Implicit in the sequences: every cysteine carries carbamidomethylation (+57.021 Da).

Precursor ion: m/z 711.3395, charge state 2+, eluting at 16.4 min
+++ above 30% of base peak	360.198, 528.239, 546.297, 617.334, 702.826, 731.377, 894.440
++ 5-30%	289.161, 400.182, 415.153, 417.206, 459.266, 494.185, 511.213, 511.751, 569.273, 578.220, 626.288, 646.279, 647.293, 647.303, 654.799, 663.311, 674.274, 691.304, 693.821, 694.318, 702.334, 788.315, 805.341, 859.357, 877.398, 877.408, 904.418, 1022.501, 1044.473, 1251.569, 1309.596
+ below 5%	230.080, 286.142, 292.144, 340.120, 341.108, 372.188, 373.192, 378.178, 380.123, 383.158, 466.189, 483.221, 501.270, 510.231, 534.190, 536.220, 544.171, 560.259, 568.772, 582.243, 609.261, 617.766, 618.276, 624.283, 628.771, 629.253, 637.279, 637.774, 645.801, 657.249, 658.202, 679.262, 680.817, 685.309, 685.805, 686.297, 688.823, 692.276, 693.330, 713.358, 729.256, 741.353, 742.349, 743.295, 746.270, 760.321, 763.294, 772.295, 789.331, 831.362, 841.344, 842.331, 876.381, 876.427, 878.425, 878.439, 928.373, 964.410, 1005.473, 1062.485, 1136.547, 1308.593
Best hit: IGDNQYNASVANR (secure, 99%)
PTMs: none; Molecular formula: C58H92N20O22; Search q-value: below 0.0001
Annotation: {"b3": 286.14, "y2": 289.16, "y3": 360.20, "a4": 372.19, "b4-NH3": 383.16, "b4": 400.18, "internal GDNQ": 415.15, "y4": 459.27, "b5-H2O": 510.23, "b5-NH3": 511.21, "y9^2": 511.75, "b5": 528.24, "y5": 546.30, "y10-NH3^2": 560.26, "y10^2": 568.77, "y6": 617.33, "y11^2": 626.29, "y12-NH3^2": 646.28, "y12^2": 654.80, "a6": 663.31, "b6-NH3": 674.27, "b6": 691.30, "p-H2O^2": 702.33, "p-NH3^2": 702.83, "y7": 731.38, "b7-NH3": 788.32, "b7": 805.34, "b8-NH3": 859.36, "b8": 876.38, "y8-H2O": 876.43, "y8-NH3": 877.41, "y8": 894.44, "y9-NH3": 1005.47, "y9": 1022.50, "b10-H2O": 1044.47, "b10": 1062.49, "y10": 1136.55, "y11": 1251.57, "y12": 1308.59, "y12 iso1": 1309.60}

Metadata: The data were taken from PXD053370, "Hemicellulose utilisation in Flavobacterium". The sample was prepared from Flavobacterium sp. F52. Sample conditions: material: whole cells; medium: minimal A medium with glucose. enzyme=trypsin. Recorded on Orbitrap Fusion.